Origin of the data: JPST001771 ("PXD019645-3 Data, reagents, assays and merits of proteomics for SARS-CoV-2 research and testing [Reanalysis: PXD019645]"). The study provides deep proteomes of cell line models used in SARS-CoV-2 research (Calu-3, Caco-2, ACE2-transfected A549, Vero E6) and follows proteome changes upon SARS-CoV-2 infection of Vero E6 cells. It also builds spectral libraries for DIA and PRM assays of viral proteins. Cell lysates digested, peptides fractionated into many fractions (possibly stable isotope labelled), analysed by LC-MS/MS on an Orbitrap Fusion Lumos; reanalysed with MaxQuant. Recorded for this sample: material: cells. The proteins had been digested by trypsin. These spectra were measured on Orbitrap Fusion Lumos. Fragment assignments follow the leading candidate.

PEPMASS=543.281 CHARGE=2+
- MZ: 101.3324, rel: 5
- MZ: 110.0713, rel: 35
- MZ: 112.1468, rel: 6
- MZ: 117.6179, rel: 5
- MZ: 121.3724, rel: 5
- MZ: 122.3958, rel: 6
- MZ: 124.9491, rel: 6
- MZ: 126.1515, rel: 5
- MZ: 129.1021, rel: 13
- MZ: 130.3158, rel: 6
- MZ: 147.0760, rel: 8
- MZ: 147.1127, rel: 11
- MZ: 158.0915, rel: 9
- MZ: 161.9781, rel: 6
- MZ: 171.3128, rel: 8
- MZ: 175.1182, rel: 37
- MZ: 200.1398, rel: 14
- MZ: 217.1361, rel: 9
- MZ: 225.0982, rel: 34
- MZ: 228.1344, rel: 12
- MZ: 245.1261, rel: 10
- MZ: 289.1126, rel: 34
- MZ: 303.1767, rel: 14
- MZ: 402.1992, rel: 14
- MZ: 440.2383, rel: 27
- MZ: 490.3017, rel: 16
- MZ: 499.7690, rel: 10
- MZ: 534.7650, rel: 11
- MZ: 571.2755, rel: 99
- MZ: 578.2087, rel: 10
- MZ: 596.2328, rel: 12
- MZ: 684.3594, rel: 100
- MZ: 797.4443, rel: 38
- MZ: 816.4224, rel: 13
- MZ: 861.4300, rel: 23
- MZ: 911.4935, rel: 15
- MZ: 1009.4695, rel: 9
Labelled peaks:
- 684.3594: y5
- 571.2755: y4
- 797.4443: y6
- 175.1182: y1
- 110.0713: H immonium
- 289.1126: b3
- 440.2383: y3
- 911.4935: y7
- 402.1992: b4
- 303.1767: y2
- 200.1398: internal NL-CO
- 228.1344: internal NL
- 534.7650: parent-NH3^2
- 499.7690: y8^2
- 158.0915: y1-NH3
- 147.0760: a2
Rank 1: SSNLIMHQR [very high, 99%]
Modified residues: none | Formula: C44H76N16O14S | Calculated mass: 1084.5448 Da | Bond coverage: 8 of 8 | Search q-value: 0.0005 | Residues whose order the peaks leave open: none